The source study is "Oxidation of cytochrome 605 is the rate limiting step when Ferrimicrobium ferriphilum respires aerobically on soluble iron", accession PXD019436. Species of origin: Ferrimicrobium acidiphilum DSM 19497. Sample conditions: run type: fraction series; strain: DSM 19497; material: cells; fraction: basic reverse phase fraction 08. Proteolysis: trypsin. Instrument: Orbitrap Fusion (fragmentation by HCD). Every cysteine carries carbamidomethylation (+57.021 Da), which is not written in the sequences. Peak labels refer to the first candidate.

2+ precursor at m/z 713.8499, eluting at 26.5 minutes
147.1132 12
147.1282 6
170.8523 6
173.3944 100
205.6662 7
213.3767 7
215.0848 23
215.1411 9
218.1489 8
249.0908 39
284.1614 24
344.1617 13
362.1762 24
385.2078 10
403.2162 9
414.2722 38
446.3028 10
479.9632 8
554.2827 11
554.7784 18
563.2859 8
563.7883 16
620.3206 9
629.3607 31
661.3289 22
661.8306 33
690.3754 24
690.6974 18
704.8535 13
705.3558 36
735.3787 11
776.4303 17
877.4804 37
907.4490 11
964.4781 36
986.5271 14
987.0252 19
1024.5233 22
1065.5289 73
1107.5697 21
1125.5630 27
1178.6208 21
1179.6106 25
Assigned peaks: 147.1132 -> y_1, 249.0908 -> b_2, 344.1617 -> b_3-H2O, 362.1762 -> b_3, 446.3028 -> y_4, 704.8535 -> p-H2O^2, 735.3787 -> y_6, 907.4490 -> y_8, 964.4781 -> y_9, 1065.5289 -> y_10, 1178.6208 -> y_11
Putative peptide: M(ox)TITGTACELSVK [99%]
Modified residues: oxidation on M1 | Formula: C58H103N15O22S2 | Explained intensity: 29% | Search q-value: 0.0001 | Protein: DNA polymerase III subunit beta (dnaN, A0A0D8FT37) | Location: 284-296 | Taxon: Ferrimicrobium acidiphilum